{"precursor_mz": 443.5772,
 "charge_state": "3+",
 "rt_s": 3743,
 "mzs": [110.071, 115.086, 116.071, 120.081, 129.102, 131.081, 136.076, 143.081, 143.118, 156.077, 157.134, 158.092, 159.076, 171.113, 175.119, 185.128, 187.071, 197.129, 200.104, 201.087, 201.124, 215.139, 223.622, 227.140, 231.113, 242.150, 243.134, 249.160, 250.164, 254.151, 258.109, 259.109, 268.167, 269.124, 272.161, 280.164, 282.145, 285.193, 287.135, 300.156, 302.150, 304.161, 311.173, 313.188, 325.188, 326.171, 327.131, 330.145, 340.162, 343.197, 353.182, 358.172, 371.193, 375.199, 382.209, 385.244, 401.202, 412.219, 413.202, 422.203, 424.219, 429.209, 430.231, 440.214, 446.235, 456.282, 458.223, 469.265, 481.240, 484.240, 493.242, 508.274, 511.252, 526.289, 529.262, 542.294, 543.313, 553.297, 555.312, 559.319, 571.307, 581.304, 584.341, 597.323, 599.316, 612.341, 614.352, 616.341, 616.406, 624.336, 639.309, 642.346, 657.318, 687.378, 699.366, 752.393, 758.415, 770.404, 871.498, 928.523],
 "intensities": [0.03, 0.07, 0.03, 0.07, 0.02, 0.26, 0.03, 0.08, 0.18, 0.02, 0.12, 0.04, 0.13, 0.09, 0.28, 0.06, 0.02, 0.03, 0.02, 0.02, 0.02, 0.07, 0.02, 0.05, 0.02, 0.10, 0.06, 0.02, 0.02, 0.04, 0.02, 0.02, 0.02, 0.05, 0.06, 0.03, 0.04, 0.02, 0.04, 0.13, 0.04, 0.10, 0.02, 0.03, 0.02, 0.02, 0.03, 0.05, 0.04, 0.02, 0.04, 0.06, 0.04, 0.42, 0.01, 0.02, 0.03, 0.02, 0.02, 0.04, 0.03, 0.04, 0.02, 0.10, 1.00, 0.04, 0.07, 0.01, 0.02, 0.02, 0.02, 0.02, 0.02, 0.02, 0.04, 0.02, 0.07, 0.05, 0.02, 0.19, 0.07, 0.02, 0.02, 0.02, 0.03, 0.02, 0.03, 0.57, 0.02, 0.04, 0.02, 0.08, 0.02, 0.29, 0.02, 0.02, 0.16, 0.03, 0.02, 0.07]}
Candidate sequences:
- SALEGLAAGLAAER (prob. 0.99)
Modified residues: none | Error: +0.1 ppm | Intensity explained: 82% | Residues whose order the peaks leave open: S1-A2
Matched peaks: internal AA-CO at 115.086; a(2)+ at 131.081; internal AA at 143.081; internal GL-CO at 143.118; internal AL-CO at 157.134; y(1)-NH3+ at 158.092; b(2)+ at 159.076; internal GL at 171.113; y(1)+ at 175.119; internal AL at 185.128; internal EG at 187.071; internal AAG at 200.104; internal AE at 201.087; internal LE-CO at 215.139; y(4)++ at 223.622; internal GLA at 242.150; internal LE at 243.134; b(3)-H2O+ at 254.151; b(3)+ at 272.161; y(5)++ at 280.164; internal LEG-H2O at 282.145; y(2)-NH3+ at 287.135; internal LEG at 300.156; y(2)+ at 304.161; internal GLAA at 313.188; y(3)-NH3+ at 358.172; internal ALEG at 371.193; y(3)+ at 375.199; b(4)+ at 401.202; y(4)-NH3+ at 429.209; a(5)+ at 430.231; b(5)-H2O+ at 440.214; y(4)+ at 446.235; b(5)+ at 458.223; y(5)-NH3+ at 542.294; a(6)+ at 543.313; b(6)-H2O+ at 553.297; y(5)+ at 559.319; b(6)+ at 571.307; y(6)-NH3+ at 599.316; y(13)-H2O++ at 612.341; a(7)+ at 614.352; y(6)+ at 616.341; b(7)-H2O+ at 624.336; b(7)+ at 642.346; y(7)+ at 687.378; b(9)-H2O+ at 752.393; y(8)+ at 758.415; b(9)+ at 770.404; y(9)+ at 871.498; y(10)+ at 928.523

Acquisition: Proteins were cut into peptides with trypsin. Which instrument and fragmentation? Orbitrap Exploris 480 and HCD.